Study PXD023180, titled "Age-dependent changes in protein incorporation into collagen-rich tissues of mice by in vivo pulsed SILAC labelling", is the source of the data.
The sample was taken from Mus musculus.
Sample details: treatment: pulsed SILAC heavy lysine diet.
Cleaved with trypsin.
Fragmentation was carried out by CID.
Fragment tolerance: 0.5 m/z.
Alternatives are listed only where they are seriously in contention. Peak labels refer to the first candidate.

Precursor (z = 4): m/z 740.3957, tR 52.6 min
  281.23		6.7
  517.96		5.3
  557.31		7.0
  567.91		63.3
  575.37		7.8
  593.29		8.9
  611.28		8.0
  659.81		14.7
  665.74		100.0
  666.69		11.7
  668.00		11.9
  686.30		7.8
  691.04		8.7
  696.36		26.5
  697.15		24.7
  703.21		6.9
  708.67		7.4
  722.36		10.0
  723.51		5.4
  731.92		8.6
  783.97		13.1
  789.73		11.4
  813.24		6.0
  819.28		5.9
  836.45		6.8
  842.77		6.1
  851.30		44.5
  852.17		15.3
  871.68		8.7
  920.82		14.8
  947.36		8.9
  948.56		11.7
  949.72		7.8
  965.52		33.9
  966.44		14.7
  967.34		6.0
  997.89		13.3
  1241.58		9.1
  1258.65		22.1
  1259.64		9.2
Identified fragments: 517.96 = y9^2, 567.91 = y15^3, 575.37 = b6-18, 593.29 = b6, 611.28 = y10^2, 665.74 = y18^3, 668.00 = y11^2, 696.36 = y12^2, 708.67 = y19^3, 722.36 = b7, 723.51 = b7 M+1, 789.73 = y21^3, 819.28 = b8-17, 836.45 = b8, 851.30 = y15^2, 947.36 = b9-18, 965.52 = b9, 966.44 = b9 M+1, 997.89 = y18^2, 1241.58 = b12-17 or b23-18^2, 1258.65 = b12, 1259.64 = b12 M+1
Interpretation: SLFSSAENEPPVPLVGNWRPPQPVKGR, high, 90%
PTMs: none
Calculated mass: 2957.5512 Da
Error: +0.9 ppm
Backbone bonds with an ion: 9 of 26
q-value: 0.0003
Protein: Carbonic anhydrase 3 (Ca3, P16015)
Location: 227-253
Taxon: Mus musculus
Residues the ladder does not order: S1-A6, P10-V12, P13-V15, R19-R27